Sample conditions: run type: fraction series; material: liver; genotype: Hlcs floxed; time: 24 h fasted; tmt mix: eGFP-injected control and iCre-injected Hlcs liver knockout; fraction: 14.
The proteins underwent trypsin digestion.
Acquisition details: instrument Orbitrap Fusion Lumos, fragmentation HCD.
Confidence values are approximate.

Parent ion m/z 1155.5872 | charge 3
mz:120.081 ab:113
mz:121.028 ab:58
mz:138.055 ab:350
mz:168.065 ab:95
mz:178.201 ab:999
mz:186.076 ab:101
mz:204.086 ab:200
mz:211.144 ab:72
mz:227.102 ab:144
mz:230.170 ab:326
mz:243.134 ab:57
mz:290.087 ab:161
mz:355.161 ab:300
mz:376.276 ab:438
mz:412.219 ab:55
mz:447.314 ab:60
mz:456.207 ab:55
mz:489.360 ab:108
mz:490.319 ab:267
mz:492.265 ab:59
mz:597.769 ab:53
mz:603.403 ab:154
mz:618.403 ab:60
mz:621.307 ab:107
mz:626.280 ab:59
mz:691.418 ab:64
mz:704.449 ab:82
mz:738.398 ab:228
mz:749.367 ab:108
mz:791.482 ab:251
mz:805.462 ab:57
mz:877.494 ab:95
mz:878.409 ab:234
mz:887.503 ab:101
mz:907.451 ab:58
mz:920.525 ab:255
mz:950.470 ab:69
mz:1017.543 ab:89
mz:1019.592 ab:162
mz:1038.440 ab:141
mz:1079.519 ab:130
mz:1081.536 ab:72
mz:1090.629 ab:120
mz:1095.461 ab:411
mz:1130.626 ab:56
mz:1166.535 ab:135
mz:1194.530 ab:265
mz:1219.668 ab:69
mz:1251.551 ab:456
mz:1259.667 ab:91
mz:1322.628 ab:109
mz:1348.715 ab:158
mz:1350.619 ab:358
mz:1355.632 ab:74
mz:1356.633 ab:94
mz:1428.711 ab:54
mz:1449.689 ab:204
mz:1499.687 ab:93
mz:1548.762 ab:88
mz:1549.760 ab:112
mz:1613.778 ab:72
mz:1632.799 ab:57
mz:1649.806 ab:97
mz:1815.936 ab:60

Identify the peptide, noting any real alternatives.
(tmt)-DFEQEC(cam)GVGVVVTPEQIEEAVESTINK(tmt) (prob. 99%)

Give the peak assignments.
376.276: y1 | 490.319: y2 | 603.403: y3 | 704.449: y4 | 791.482: y5 | 920.525: y6 | 1019.592: y7 | 1090.629: y8 | 1219.668: y9 | 1348.715: y10 | 492.265: b2 | 621.307: b3 | 749.367: b4 | 878.409: b5 | 1038.440: b6 | 1095.461: b7 | 1194.530: b8 | 1251.551: b9 | 1350.619: b10 | 1449.689: b11 | 1548.762: b12 | 1649.806: b13 | 1166.535: a8 | 1322.628: a10 | 227.102: internal-PE | 243.134: internal-IE | 355.161: internal-PEQ | 456.207: internal-TPEQ | 120.081: immonium F | 230.170: tag ion | 1549.760: b12 isotope

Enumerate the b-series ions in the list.
b2, b3, b4, b5, b6, b7, b8, b9, b10, b11, b12 and b13.

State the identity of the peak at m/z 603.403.
That's y3 at m/z 603.403, in other words the last 3 residues (INK), charge 1+.

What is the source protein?
Glutamine--tRNA ligase (Qars1, Q8BML9), residues 106 to 132.

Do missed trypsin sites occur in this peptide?
No missed cleavages.